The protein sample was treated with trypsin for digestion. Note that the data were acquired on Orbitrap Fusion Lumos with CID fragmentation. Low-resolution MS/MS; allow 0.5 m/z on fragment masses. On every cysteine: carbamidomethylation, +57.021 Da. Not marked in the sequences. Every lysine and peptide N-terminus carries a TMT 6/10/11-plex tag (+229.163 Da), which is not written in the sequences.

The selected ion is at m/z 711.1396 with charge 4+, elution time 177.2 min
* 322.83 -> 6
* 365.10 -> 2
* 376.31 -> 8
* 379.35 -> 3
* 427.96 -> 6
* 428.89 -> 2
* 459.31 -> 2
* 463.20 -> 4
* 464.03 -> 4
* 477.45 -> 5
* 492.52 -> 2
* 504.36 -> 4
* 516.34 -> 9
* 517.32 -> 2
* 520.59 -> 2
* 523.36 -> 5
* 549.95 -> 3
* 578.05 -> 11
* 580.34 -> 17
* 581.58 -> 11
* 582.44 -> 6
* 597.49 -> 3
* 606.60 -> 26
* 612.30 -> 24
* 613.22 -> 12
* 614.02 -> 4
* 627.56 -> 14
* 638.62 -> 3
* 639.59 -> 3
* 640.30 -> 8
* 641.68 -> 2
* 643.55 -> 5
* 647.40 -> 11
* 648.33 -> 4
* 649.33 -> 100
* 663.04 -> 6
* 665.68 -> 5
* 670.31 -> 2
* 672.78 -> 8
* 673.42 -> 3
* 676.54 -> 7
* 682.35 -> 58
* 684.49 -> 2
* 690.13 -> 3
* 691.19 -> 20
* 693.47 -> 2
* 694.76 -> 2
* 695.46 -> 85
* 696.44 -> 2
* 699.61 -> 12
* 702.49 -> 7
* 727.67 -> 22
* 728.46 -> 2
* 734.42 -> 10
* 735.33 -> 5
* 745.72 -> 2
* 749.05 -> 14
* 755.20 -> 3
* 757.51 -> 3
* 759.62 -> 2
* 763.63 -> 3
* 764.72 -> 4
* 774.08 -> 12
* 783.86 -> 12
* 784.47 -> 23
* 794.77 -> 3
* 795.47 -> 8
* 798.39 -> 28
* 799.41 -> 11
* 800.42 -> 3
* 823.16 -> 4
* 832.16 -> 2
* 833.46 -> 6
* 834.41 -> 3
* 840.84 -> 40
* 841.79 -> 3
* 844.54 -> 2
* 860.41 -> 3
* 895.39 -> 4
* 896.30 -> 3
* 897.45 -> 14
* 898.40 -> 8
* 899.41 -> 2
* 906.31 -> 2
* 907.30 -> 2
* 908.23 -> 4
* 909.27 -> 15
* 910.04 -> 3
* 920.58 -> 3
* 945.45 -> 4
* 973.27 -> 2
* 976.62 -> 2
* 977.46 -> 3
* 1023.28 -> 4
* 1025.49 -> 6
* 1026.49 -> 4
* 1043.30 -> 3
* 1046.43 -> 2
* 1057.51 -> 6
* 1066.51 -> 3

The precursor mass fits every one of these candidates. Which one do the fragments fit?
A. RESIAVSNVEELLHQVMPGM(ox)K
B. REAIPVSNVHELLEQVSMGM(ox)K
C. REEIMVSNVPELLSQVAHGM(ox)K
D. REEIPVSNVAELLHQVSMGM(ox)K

Option D. b and y ions matched to peaks: 11 for A, 23 for B, 12 for C and 37 for D.

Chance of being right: 0.98
Fragment ions: y1 376.31, y2 523.36, b8^2 578.05, y3 580.34, b14^3 606.60, b9^2 627.56, b15^3 649.33, b16^3 682.35, b4 757.51, b19^3 774.08, b12^2 783.86, y5 798.39, y5 isotope 799.41, b13^2 840.84, y6 897.45, y6 isotope 898.40, b14^2 909.27, y7 1025.49, y7 isotope 1026.49